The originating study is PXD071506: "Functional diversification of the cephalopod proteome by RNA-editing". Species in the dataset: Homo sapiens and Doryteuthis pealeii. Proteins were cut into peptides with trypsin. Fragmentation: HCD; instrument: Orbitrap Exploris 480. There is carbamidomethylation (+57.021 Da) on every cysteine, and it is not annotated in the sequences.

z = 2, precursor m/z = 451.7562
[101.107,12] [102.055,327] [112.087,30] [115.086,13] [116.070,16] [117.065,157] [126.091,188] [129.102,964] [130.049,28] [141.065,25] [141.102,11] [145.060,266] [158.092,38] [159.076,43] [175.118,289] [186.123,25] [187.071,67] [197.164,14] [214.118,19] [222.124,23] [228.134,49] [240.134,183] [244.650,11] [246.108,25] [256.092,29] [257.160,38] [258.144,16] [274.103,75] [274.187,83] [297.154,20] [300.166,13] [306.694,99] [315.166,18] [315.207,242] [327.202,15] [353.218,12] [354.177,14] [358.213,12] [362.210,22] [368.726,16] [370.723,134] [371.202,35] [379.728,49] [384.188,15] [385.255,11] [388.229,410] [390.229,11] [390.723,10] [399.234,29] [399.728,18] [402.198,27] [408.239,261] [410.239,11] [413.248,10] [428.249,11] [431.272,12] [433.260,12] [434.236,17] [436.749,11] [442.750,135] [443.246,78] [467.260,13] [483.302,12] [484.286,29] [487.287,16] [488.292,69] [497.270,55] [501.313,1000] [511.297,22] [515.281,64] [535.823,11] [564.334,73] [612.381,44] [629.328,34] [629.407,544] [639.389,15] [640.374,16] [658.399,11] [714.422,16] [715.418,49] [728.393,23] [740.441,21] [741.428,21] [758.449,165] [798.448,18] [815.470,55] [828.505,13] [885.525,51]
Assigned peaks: 101.107 immonium K; 102.055 immonium E; 112.087 immonium R-NH3; 117.065 a2; 145.060 b2; 158.092 y1-NH3; 159.076 internal-GE-CO; 175.118 y1; 186.123 internal-NV-CO; 187.071 internal-GE; 214.118 internal-NV; 228.134 internal-LN; 246.108 a3; 256.092 b3-H2O; 257.160 y2-NH3; 258.144 b5^2; 274.103 b3; 274.187 y2; 306.694 y5-NH3^2; 315.166 b6^2; 315.207 y5^2; 327.202 internal-LNV; 370.723 y6-H2O^2; 371.202 y3-NH3; 379.728 y6^2; 384.188 b4-H2O; 388.229 y3; 399.234 y7-H2O^2; 399.728 y7-NH3^2; 402.198 b4; 408.239 y7^2; 428.249 internal-GEKL; 442.750 parent-H2O^2; 443.246 parent-NH3^2; 483.302 y4-H2O; 484.286 y4-NH3; 487.287 a5; 497.270 b5-H2O; 501.313 y4; 515.281 b5; 612.381 y5-NH3; 629.328 b6; 629.407 y5; 728.393 b7; 740.441 y6-H2O; 741.428 y6-NH3; 758.449 y6; 798.448 y7-NH3; 815.470 y7
First choice: SGEKLNVR
Posterior probability: 99%
PTMs: none
Calculated monoisotopic mass: 901.4981 Da
Error: -0.3 ppm
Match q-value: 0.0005
Source protein: Sodium/potassium-transporting ATPase subunit alpha (A4LAB2)
Precursor neutral mass: 901.498 Da